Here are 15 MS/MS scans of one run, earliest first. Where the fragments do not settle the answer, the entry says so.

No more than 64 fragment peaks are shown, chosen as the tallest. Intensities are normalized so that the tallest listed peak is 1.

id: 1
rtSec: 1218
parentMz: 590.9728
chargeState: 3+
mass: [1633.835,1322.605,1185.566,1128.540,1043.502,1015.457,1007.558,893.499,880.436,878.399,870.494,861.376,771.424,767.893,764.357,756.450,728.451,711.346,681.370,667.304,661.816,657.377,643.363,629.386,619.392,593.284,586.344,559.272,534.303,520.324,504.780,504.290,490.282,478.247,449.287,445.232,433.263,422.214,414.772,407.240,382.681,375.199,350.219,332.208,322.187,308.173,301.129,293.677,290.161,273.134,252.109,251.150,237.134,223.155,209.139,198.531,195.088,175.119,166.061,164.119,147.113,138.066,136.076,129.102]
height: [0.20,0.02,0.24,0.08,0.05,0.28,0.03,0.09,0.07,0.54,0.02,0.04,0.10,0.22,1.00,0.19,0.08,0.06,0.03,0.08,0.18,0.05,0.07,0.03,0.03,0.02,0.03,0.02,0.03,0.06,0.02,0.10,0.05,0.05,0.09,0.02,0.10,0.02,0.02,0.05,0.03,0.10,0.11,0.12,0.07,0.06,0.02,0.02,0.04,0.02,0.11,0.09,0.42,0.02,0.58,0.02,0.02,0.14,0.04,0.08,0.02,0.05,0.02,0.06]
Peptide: HVLVHGLHNPYEAER (firm)
Mods: none
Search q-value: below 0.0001
Precursor neutral mass: 1769.897 Da
Peptide ends: one end was not made by the enzyme
Interpreted peaks: y_6 (764.357), a_2 (209.139), y_7 (878.399), b_2 (237.134), y_8 (1015.457), y_10 (1185.566), y_13 2+ (767.893), y_14 (1633.835), b_7 (756.450), y_11 2+ (661.816), y_1 (175.119), b_3-H2O (332.208), b_3 (350.219), internal HN (252.109), y_3 (375.199), internal LH (251.150), b_4 (449.287), b_8 (893.499), y_9 (1128.540), a_7 (728.451), y_5 (667.304), b_6 2+ (322.187), b_6 (643.363), internal HGL (308.173), y_12 2+ (711.346), internal LVHG (407.240), y_7-NH3 (861.376), b_9 (1007.558), b_5 (586.344), y_6 2+ (382.681), y_11 (1322.605), b_5 2+ (293.677), imm(Y) (136.076), internal HG (195.088), internal LH-CO (223.155), y_10 2+ (593.284), internal HGLH (445.232), internal GLHN (422.214)

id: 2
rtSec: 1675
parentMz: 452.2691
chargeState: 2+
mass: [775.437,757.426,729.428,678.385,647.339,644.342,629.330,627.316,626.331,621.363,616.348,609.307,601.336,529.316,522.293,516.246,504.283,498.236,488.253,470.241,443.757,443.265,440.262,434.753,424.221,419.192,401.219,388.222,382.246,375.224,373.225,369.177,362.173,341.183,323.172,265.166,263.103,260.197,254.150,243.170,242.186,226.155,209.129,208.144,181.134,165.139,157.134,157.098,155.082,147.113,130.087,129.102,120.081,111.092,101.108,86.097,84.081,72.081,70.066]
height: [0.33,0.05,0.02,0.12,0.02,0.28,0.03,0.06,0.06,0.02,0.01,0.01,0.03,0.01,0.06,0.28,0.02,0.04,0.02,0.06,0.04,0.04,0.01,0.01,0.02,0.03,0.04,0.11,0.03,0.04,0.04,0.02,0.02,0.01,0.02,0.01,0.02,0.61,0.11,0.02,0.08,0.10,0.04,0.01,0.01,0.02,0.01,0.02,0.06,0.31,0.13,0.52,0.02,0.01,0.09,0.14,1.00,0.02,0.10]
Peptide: KPGVFDLK (firm)
Mods: none
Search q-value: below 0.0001
Precursor neutral mass: 902.524 Da
Peptide ends: one end was not made by the enzyme
Interpreted peaks: imm(K-NH3) (84.081), y_2 (260.197), y_1-H2O (129.102), y_7 (775.437), y_1 (147.113), internal PGVFD (516.246), b_6 (644.342), imm(L/I) (86.097), y_1-NH3 (130.087), y_6 (678.385), y_7 2+ (388.222), internal PGV (254.150), b_2 (226.155), imm(P) (70.066), a_1 (101.108), y_2-H2O (242.186), internal PG (155.082), b_6-NH3 (627.316), y_4 (522.293), b_6-H2O (626.331), b_7 (757.426), p-NH3 2+ (443.757), y_3 (375.224), internal PGVF (401.219), p-H2O 2+ (443.265), b_2-NH3 (209.129), internal GVFD (419.192), b_4 (382.246), internal PGVFDL (629.330), y_2-NH3 (243.170), imm(F) (120.081), imm(V) (72.081), internal GV (157.098), y_5 (621.363), internal FD (263.103), y_4-H2O (504.283), a_7 (729.428), internal VFD (362.173), b_2-H2O (208.144), b_3-H2O (265.166), a_6 (616.348), b_5 (529.316)

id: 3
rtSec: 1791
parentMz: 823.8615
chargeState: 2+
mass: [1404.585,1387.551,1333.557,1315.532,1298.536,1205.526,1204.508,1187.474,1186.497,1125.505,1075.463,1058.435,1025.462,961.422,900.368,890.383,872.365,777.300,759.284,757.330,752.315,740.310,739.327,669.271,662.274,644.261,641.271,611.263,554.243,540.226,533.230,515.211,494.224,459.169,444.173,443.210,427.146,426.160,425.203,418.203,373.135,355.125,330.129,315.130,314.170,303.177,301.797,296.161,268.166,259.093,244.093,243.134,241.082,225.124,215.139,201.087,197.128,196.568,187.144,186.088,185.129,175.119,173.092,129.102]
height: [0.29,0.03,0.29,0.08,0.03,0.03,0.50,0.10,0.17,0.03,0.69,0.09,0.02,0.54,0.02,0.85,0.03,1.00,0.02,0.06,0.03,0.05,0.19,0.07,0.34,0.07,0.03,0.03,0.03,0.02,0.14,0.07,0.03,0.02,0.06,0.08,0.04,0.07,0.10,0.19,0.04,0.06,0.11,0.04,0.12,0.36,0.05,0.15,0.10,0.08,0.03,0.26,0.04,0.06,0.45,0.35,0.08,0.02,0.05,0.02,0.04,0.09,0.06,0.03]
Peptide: ELAEENAIDEDDGAR (firm)
Mods: none
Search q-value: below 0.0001
Precursor neutral mass: 1645.708 Da
Peptide ends: one end was not made by the enzyme
Interpreted peaks: y_7 (777.300), y_8 (890.383), y_10 (1075.463), y_9 (961.422), y_11 (1204.508), a_2 (215.139), y_3 (303.177), internal AE (201.087), y_6 (662.274), y_12 (1333.557), y_13 (1404.585), b_2 (243.134), b_7-H2O (739.327), y_4 (418.203), y_11-H2O (1186.497), b_3-H2O (296.161), y_5 (533.230), b_3 (314.170), internal AEE (330.129), b_4-H2O (425.203), y_11-NH3 (1187.474), y_10-NH3 (1058.435), y_1 (175.119), y_12-H2O (1315.532), internal EE (259.093), b_4 (443.210), y_6-H2O (644.261), b_6-NH3 (669.271), internal AEEN (444.173), internal AE-CO (173.092), b_2-H2O (225.124), b_7 (757.330), internal EEN-H2O (355.125), b_7-NH3 (740.310), internal EEN (373.135), internal ENA (315.130), internal LA (185.129), internal EE-H2O (241.082), b_5-H2O (554.243), y_13-NH3 (1387.551), internal EN (244.093), y_8-H2O (872.365), y_7-H2O (759.284), internal NA (186.088)

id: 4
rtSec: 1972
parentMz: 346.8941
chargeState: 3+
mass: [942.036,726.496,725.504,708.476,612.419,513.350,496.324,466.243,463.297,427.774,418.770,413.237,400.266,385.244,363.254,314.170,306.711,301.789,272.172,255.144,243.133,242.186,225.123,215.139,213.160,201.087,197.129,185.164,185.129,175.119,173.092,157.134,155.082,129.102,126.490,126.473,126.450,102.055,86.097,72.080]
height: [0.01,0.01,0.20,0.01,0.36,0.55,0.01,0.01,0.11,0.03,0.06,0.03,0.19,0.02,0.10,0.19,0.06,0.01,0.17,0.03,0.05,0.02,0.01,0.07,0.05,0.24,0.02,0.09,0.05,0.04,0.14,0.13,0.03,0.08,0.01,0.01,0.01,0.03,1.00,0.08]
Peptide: LAELVLKPR (firm)
Mods: none
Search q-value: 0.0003
Precursor neutral mass: 1037.660 Da
Interpreted peaks: imm(L/I) (86.097), y_4 (513.350), y_5 (612.419), internal AE (201.087), y_6 (725.504), b_3 (314.170), y_3 (400.266), y_2 (272.172), internal AE-CO (173.092), a_2 (157.134), y_8 2+ (463.297), y_6 2+ (363.254), internal LV-CO (185.164), imm(V) (72.080), internal EL-CO (215.139), y_7-H2O 2+ (418.770), y_5 2+ (306.711), internal LV (213.160), internal EL (243.133), b_2 (185.129), y_1 (175.119), internal AELV (413.237), y_7 2+ (427.774), imm(E) (102.055), y_2-NH3 (255.144), internal LK (242.186), y_6-NH3 (708.476), internal EL-H2O (225.123), y_4-NH3 (496.324)

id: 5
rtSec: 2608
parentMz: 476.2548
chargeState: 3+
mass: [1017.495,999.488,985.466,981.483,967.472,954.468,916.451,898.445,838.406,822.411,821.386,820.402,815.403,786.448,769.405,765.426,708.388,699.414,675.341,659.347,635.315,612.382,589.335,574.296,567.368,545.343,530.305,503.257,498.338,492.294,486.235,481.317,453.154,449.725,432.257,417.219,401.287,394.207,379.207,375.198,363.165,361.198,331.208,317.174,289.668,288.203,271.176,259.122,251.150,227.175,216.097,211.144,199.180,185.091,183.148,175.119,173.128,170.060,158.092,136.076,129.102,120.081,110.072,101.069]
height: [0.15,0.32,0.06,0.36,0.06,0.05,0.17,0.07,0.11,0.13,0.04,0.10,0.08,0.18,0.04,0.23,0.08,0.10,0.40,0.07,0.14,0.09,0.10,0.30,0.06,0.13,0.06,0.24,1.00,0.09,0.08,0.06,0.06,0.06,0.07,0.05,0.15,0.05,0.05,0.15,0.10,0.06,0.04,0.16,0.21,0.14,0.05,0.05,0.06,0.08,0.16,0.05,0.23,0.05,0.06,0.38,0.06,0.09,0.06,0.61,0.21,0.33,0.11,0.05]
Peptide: IITNFYTAQAER (good)
Mods: none
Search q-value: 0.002
Precursor neutral mass: 1425.743 Da
Interpreted peaks: imm(Y) (136.076), y_6 (675.341), y_1 (175.119), imm(F) (120.081), y_5 (574.296), y_4 (503.257), a_2 (199.180), y_3 (375.198), y_7 (838.406), b_5 (589.335), internal TNF (363.165), y_7-H2O (820.402), b_2 (227.175), y_4-NH3 (486.235), y_8 (985.466), y_8-H2O (967.472), y_1-NH3 (158.092), imm(Q) (101.069), y_7-NH3 (821.386)

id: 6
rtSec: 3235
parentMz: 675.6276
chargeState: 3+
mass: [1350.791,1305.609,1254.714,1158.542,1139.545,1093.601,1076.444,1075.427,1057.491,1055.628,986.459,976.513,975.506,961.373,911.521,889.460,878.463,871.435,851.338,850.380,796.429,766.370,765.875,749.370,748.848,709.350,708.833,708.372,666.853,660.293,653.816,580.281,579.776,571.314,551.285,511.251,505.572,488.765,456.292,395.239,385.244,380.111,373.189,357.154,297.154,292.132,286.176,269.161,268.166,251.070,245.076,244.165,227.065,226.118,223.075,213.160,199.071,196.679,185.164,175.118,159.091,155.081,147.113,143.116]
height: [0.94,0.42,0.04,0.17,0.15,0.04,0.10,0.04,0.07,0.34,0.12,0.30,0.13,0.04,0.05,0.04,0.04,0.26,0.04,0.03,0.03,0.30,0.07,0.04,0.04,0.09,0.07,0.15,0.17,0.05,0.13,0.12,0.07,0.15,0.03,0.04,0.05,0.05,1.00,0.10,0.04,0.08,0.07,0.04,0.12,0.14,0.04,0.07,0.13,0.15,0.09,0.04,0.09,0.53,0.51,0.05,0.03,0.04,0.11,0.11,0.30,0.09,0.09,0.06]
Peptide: C[Trioxidation]VEDPQFTADYHDPALR (good)
Mods: trioxidation on C1
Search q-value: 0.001
Precursor neutral mass: 2023.861 Da
Interpreted peaks: y_4 (456.292), a_2 (223.075), y_11 (1305.609), y_7 (871.435), y_10 (1158.542), b_2 (251.070), y_5 (571.314), y_6 (708.372), y_8 (986.459), y_1 (175.118), b_3 (380.111), y_9 (1057.491), y_13 2+ (765.875), y_12-NH3 2+ (708.833), y_10 2+ (579.776), internal PQFTAD (660.293)

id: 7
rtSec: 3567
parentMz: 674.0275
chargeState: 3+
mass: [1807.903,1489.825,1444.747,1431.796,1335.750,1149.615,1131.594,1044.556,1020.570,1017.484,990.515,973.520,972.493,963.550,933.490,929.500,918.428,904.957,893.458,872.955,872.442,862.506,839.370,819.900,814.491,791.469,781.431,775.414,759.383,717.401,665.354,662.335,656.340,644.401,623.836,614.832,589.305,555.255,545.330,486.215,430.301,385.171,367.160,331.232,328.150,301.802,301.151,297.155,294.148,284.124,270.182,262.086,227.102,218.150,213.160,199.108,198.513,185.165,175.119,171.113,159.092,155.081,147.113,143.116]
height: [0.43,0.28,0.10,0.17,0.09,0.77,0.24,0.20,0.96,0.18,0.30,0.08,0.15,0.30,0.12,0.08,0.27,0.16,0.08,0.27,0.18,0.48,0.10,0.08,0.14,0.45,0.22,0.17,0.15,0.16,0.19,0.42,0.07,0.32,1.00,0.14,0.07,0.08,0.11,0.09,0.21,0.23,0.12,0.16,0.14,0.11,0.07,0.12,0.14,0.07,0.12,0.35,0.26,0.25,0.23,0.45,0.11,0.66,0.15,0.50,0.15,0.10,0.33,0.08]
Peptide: unassigned
Precursor neutral mass: 2019.061 Da

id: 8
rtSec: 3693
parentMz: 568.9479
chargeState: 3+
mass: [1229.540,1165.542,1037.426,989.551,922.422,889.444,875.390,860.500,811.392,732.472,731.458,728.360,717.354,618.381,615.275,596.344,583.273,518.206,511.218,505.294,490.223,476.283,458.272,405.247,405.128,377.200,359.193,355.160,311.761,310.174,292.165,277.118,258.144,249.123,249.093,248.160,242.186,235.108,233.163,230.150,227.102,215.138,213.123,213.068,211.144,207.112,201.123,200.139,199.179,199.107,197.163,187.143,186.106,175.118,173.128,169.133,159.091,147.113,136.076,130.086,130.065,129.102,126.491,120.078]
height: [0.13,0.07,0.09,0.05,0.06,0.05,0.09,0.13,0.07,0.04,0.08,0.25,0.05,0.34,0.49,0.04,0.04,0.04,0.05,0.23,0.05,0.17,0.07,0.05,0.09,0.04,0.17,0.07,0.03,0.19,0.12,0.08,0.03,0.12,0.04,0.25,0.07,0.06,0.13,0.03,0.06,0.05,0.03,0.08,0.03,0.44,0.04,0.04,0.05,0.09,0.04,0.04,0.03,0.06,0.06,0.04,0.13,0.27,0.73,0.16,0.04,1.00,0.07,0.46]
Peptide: AYKLPEQM[Oxidation]LSW[Dioxidation]YK (good)
Mods: oxidation on M8 and dioxidation on W11
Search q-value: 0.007
Precursor neutral mass: 1703.822 Da
Interpreted peaks: y_1-H2O (129.102), imm(Y) (136.076), y_4 (615.275), a_2 (207.112), y_1 (147.113), y_5 (728.360), y_2 (310.174), b_4 (476.283), y_1-NH3 (130.086), y_9 (1229.540), imm(W) (159.091), y_2-H2O (292.165), y_6 (875.390), y_6-CH4SO (811.392), y_9-CH4SO (1165.542), internal PEQ (355.160), b_4-H2O (458.272), b_2 (235.108), y_3-NH3 (511.218), internal YKL (405.247)

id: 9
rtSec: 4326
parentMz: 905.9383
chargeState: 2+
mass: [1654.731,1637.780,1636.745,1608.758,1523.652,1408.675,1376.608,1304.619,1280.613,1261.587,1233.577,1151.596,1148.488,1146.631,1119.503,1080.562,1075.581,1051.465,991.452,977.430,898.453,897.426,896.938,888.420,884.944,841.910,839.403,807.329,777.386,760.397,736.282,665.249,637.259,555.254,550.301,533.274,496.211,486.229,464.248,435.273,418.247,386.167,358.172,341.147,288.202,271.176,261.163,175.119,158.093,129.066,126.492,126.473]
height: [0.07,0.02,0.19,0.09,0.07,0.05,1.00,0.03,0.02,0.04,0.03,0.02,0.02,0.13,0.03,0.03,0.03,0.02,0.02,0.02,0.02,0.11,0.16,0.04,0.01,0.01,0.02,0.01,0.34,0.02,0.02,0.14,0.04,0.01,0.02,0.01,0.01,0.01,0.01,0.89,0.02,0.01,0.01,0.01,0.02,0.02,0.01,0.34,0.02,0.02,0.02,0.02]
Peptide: GAEGAGAEAAGLGNLDFLR plus a sodium ion in place of a proton (+21.982 Da), site not determined (good)
Precursor neutral mass: 1809.862 Da
Interpreted peaks: b_16 (1376.608), y_3 (435.273), y_16 2+ (777.386), y_1 (175.119), b_18 (1636.745), p-H2O 2+ (896.938), b_8 (665.249), y_11 (1146.631), p-NH3 2+ (897.426), a_18 (1608.758), b_17 (1523.652), y_14-NH3 (1408.675), b_15 (1261.587), a_8 (637.259), a_15 (1233.577), y_10 (1075.581), b_14 (1148.488), b_2 (129.066), y_4 (550.301), y_2-NH3 (271.176), b_9 (736.282), y_1-NH3 (158.093), y_3-NH3 (418.247), b_12 (977.430), y_6-NH3 (760.397), y_12-NH3 (1280.613), y_2 (288.202), b_5 (386.167), y_4-NH3 (533.274), y_17 2+ (841.910), b_10 (807.329), a_5 (358.172), b_7-H2O (496.211)

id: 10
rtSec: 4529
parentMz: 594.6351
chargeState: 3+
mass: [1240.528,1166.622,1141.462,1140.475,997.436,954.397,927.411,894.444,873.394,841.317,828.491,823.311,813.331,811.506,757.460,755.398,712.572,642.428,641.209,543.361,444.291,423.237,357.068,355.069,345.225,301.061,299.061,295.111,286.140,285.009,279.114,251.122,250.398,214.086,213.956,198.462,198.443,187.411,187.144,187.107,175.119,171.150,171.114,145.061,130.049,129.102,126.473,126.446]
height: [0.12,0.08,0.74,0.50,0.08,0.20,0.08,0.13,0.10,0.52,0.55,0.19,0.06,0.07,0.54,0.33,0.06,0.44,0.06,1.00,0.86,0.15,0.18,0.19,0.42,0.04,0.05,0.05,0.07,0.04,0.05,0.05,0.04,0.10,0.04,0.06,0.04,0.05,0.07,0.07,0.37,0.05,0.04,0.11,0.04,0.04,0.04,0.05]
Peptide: SGETEDVTIADVVVGIR + a sodium ion in place of a proton (+21.982 Da) (site open) (good)
Precursor neutral mass: 1780.883 Da
Interpreted peaks: y_5 (543.361), y_4 (444.291), y_8 (828.491), y_7 (757.460), b_8 (841.317), b_11 (1140.475), y_6 (642.428), y_3 (345.225), y_1 (175.119), b_9 (954.397), b_8-H2O (823.311), b_2 (145.061), internal ADV (286.140), b_6 (641.209), internal GI (171.114)

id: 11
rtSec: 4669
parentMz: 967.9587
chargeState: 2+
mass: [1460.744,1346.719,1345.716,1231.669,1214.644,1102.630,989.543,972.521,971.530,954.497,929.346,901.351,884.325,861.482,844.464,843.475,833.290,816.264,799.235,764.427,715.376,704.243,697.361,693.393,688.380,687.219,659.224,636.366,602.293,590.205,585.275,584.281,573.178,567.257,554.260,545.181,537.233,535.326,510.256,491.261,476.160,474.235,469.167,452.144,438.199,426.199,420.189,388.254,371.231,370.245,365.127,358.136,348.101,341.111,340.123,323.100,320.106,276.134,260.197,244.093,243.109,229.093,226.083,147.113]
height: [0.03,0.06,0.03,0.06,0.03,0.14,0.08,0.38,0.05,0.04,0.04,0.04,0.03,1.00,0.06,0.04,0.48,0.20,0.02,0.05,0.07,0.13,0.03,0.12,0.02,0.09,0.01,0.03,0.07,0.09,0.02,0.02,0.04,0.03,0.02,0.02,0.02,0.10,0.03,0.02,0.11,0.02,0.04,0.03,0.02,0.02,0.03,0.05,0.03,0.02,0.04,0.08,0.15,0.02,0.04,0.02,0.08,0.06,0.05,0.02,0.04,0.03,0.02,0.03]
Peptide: C[Pyro-carbamidomethyl]GFQNNEIQPAGTFQLK (fair)
Precursor neutral mass: 1933.903 Da
Interpreted peaks: y_8 (861.482), b_7 (833.290), y_9-NH3 (972.521), b_7-NH3 (816.264), b_3 (348.101), y_10 (1102.630), b_6 (704.243), y_6 (693.393), b_4 (476.160), y_4 (535.326), b_5 (590.205), b_6-NH3 (687.219), y_9 (989.543), a_3 (320.106), internal NNE (358.136), internal PAGTFQ (602.293), y_8-NH3 (844.464), internal FQ (276.134), y_11 (1231.669), y_9-H2O (971.530), y_3 (388.254), y_7 (764.427), y_2 (260.197), y_8-H2O (843.475), b_8-NH3 (929.346), internal QN (243.109), b_5-NH3 (573.178), internal NNE-H2O (340.123), y_1 (147.113), y_12 (1345.716), y_3-NH3 (371.231), internal NN (229.093), y_5 (636.366), y_11-NH3 (1214.644), y_3-H2O (370.245), internal NE (244.093), internal NE-H2O (226.083), internal PAGTF (474.235)

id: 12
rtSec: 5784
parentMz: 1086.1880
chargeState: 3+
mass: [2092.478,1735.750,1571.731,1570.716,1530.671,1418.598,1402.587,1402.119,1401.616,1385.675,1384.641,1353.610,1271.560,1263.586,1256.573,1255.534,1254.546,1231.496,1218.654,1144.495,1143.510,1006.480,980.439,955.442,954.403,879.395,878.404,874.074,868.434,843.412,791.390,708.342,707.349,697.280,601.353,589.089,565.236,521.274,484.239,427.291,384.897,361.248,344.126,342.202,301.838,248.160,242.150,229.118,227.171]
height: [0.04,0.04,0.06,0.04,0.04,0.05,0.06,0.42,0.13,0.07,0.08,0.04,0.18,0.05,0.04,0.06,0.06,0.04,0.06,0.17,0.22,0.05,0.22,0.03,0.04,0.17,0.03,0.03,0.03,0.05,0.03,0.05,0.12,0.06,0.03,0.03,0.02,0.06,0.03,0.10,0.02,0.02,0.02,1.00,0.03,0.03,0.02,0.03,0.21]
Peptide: LLDLPSYSFDEKNYWLQYTGDWC[Carbamidomethyl]LTK as its M+1 isotope (good)
Mods: carbamidomethylation on C23
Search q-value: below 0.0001
Precursor neutral mass: 3255.542 Da (M+1 peak)
Interpreted peaks: b_3 (342.202), y_8 (980.439), y_9 (1143.510), y_10 (1271.560), y_7 (879.395), y_5 (707.349), y_11 (1384.641), y_25 2+ (1571.731), internal PSYSFD (697.280), y_10-NH3 (1254.546), y_4 (521.274), b_14 2+ (843.412), y_12 (1570.716), internal LD (229.118), y_2 (248.160), y_3 (361.248), internal LQ (242.150)

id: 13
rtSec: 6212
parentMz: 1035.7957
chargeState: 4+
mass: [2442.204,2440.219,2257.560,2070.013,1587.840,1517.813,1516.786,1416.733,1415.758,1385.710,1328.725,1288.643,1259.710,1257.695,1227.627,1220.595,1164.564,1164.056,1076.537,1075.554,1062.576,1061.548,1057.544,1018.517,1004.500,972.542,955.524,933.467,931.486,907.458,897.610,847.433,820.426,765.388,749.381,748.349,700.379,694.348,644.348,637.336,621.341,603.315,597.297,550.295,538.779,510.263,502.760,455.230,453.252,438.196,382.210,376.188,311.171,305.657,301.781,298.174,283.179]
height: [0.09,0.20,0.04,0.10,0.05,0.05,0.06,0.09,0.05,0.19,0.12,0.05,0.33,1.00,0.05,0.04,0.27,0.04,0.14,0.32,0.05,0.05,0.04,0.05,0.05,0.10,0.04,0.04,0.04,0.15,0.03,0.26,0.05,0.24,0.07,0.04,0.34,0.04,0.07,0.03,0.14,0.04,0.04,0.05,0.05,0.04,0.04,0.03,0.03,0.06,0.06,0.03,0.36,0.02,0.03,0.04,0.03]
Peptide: DWTVAHGLTVRPPPAIAGN[Deamidated]DAEGILATSAPVTLFPSPFPR (fair)
Precursor neutral mass: 4139.154 Da
Interpreted peaks: y_11 (1257.695), y_6 (700.379), y_7 (847.433), b_24 (2440.219), y_12 (1328.725), b_20 (2070.013), y_14 (1516.786), y_15 (1587.840), y_9 (1061.548), y_13 (1415.758), b_24 2+ (1220.595), y_5 (603.315), internal PVT (298.174), b_23 2+ (1164.056)

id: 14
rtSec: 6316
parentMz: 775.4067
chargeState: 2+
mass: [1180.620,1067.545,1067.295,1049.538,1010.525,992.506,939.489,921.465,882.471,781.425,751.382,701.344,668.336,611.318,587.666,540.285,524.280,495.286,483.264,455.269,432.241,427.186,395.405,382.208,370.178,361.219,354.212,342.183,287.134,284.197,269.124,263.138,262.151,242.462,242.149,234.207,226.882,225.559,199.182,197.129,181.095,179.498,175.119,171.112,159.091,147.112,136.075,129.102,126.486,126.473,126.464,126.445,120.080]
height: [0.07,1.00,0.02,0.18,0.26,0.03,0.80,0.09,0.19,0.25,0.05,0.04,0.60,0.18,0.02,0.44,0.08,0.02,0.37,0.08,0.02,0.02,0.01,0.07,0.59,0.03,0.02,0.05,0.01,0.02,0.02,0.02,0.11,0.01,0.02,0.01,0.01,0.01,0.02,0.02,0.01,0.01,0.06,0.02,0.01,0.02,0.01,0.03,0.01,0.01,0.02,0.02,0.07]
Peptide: C[Pyro-carbamidomethyl]LLLGAGTLGSYVSR (fair)
Precursor neutral mass: 1548.799 Da
Interpreted peaks: y_11 (1067.545), b_10 (939.489), b_7 (668.336), b_3 (370.178), b_5 (540.285), b_4 (483.264), y_10 (1010.525), y_7 (781.425), b_9 (882.471), y_11-H2O (1049.538), b_6 (611.318), y_2 (262.151), y_9-H2O (921.465), y_4 (524.280), a_4 (455.269), y_7-H2O 2+ (382.208), y_12 (1180.620), y_1 (175.119), a_3 (342.183), b_8-H2O (751.382), y_3 (361.219), y_10-H2O (992.506), internal YV (263.138), internal LGA (242.149), internal LG (171.112), internal LLG (284.197), imm(Y) (136.075), internal GAGT (287.134)

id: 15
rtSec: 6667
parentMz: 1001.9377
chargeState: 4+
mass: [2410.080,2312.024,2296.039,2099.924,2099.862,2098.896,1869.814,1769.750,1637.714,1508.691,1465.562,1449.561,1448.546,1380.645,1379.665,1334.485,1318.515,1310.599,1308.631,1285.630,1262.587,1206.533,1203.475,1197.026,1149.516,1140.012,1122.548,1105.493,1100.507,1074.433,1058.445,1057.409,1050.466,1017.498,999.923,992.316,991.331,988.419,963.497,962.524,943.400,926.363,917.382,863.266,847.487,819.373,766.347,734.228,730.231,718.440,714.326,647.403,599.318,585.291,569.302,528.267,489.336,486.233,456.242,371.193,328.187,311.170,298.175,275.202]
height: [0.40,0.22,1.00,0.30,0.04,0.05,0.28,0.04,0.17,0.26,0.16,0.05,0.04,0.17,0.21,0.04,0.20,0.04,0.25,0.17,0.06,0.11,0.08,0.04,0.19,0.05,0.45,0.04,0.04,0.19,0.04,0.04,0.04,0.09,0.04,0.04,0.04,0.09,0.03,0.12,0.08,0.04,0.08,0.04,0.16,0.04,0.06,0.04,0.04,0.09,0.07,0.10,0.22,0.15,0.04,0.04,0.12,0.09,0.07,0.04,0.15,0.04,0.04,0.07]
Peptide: DVLQEEDNM[Oxidation]EDFLN[Deamidated]PVTETMEEAWC[Carbamidomethyl]DEASATLKK (fair) or DVLQEEDNMEDFLNP[Oxidation]VTETMEEAWC[Carbamidomethyl]DEASATLKK as its M+1 isotope (speculative) or DVLQEEDNMEDFLNPVTETM[Oxidation]EEAWC[Carbamidomethyl]DEASATLKK as its M+1 isotope (speculative)
Precursor neutral mass: 4003.722 Da
Interpreted peaks for the leading candidate: y_20 (2296.039), y_10 (1122.548), y_18 (2099.924), y_16 (1869.814), y_13 (1508.691), y_11 (1308.631), y_12 (1379.665), y_28-NH3 2+ (1637.714), y_8 (847.487), b_3 (328.187), b_5 (585.291), y_4 (489.336), y_9 (962.524), y_6 (647.403), y_7 (718.440), b_8 (943.400), b_6 (714.326), b_4 (456.242), y_22 2+ (1262.587), y_20-NH3 2+ (1140.012), y_18 2+ (1050.466), internal LQE (371.193), b_8-NH3 (926.363), y_14 2+ (819.373), internal PVT (298.175), b_11 (1334.485), y_21-H2O 2+ (1197.026), internal PVTET (528.267)

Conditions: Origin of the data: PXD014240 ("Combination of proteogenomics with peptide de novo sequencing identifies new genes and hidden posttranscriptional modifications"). The specimen is from Sordaria macrospora. The sample: strain: R19027 (wild type); genotype: wild type; genome: PRJNA391581; material: mycelium; time: 7 days; medium: BMM liquid medium; method: trypsin digestion, pH 8. Cleavage enzyme: trypsin.